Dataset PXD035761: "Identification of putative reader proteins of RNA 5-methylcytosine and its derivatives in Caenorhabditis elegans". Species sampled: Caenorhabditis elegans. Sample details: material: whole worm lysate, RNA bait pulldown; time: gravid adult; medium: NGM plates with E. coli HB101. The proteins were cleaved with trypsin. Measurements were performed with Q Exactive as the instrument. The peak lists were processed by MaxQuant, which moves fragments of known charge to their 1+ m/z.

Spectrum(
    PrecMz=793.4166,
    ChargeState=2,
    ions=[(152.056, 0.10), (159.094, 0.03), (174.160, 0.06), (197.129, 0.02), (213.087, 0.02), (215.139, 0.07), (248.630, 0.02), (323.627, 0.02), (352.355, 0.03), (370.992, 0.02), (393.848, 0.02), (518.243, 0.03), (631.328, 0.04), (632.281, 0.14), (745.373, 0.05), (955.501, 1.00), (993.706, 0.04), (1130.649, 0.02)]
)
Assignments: 197.129 is b2-H2O; 215.139 is b2; 518.243 is b5; 631.328 is b6; 632.281 is y5; 745.373 is y6; 955.501 is y8
Call: LTSDTLPLLPAEC(cam)R
Reliability: 90%
Modifications: carbamidomethylation on C13
Formula: C68H116N18O23S
Calculated monoisotopic mass: 1584.8181 Da
Share of listed intensity explained: 77%
Bond coverage: 5 of 13
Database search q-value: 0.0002
Source protein: DNA-directed RNA polymerase I subunit RPA2 homolog (rpoa-2, Q27493)
Taxon: Caenorhabditis elegans
Precursor neutral mass: 1584.819 Da